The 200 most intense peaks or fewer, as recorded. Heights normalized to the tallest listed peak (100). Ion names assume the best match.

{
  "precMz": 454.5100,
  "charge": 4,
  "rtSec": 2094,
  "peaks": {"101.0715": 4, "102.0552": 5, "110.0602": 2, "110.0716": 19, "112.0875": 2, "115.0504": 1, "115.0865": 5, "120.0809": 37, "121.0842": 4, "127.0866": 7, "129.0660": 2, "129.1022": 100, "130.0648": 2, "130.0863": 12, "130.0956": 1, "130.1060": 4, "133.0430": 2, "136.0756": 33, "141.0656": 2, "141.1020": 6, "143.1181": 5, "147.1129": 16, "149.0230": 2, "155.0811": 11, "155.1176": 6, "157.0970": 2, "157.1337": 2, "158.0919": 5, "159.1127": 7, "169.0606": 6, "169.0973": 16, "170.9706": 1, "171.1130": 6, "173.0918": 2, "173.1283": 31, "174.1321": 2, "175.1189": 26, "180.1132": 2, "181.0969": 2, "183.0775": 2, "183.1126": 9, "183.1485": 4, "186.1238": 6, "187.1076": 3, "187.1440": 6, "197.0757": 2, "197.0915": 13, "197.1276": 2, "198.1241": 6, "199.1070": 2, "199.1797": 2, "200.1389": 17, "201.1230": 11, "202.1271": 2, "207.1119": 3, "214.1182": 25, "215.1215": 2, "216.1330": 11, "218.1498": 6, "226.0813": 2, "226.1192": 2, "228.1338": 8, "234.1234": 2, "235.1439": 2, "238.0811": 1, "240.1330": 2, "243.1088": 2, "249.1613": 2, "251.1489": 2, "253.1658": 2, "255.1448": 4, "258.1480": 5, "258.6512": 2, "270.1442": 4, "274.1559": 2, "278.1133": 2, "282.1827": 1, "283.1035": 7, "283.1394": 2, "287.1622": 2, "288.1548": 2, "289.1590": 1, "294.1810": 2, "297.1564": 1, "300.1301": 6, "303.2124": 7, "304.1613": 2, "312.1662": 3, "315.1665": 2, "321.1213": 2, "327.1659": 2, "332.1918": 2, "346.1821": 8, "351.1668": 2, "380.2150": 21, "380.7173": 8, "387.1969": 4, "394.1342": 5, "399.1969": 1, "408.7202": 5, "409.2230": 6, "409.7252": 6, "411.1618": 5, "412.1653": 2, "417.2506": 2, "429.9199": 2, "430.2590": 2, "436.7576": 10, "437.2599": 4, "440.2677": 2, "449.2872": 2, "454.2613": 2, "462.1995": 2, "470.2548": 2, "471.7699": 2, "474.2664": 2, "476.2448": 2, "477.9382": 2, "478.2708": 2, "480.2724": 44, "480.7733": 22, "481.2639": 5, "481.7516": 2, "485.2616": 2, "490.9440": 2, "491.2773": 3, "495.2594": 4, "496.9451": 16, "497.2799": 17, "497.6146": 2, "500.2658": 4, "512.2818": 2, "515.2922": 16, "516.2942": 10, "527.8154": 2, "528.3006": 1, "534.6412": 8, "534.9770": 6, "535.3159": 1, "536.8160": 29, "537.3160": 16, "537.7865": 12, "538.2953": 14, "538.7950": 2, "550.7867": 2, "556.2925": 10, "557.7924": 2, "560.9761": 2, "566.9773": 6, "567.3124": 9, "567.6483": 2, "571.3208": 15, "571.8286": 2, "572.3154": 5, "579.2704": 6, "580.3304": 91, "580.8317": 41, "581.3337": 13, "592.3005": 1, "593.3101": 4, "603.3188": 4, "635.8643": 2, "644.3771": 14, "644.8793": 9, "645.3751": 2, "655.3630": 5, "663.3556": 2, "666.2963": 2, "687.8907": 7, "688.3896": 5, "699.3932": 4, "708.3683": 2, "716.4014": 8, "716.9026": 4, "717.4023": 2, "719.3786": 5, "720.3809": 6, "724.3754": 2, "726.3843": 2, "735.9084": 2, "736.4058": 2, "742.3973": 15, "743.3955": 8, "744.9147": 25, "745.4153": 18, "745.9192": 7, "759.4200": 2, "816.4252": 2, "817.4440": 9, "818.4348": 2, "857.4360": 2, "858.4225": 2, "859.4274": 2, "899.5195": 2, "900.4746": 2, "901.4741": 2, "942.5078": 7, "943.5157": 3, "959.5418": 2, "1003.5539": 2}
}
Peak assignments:
112.09	immonium R-NH3
158.09	y1-NH3
175.12	y1
186.12	a2
197.09	b2-NH3
214.12	b2
215.12	b2 13C
228.13	int LGG
270.14	int SIS-H2O
287.16	y6²⁺
288.15	int SIS
315.17	int LGGS
346.18	y4
380.22	y8²⁺
380.72	y8²⁺ 13C
429.92	y13³⁺
436.76	y9²⁺
437.26	y9²⁺ 13C
477.94	y15³⁺
478.27	y15³⁺ 13C
480.27	y10²⁺
480.77	y10²⁺ 13C
485.26	y5-NH3
496.95	y16³⁺
497.28	y16³⁺ 13C
497.61	y16³⁺ 13C2
527.82	y11-H2O²⁺
528.30	y11-NH3²⁺
534.64	y17³⁺
534.98	y17³⁺ 13C
535.32	y17³⁺ 13C2
536.82	y11²⁺
537.32	y11²⁺ 13C
556.29	y6-NH3
571.32	y12-H2O²⁺
572.32	b12²⁺
580.33	y12²⁺
580.83	y12²⁺ 13C
581.33	y12²⁺ 13C2
635.86	y13-NH3²⁺
644.38	y13²⁺
644.88	y13²⁺ 13C
645.38	y13²⁺ 13C2
655.36	y7-NH3
687.89	y14²⁺
688.39	y14²⁺ 13C
716.40	y15²⁺
716.90	y15²⁺ 13C
717.40	y15²⁺ 13C2
726.38	b8-NH3
735.91	y16-H2O²⁺
736.41	y16-NH3²⁺
742.40	y8-NH3
743.40	y8-NH3 13C
744.91	y16²⁺
745.42	y16²⁺ 13C
745.92	y16²⁺ 13C2
759.42	y8
942.51	y10-NH3
943.52	y10-NH3 13C
959.54	y10
Peptide: VNLGGSKSISISVARGGGR
Match confidence: confident, 99%
Modified residues: none
Molecular formula: C75H135N27O25
Theoretical neutral mass: 1814.0122 Da
Mass error: -0.7 ppm
Explained intensity: 46%
Cleavages seen: 14 of 18
Observed mass: 1814.011 Da

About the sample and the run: In terms of species, the sample is from Homo sapiens. Experimental condition: material: primary fibroblasts; treatment: untreated control; extract: nuclear protein fraction; method: LC-MS/MS Q Exactive, data-dependent, label-free. The data were collected using HCD fragmentation.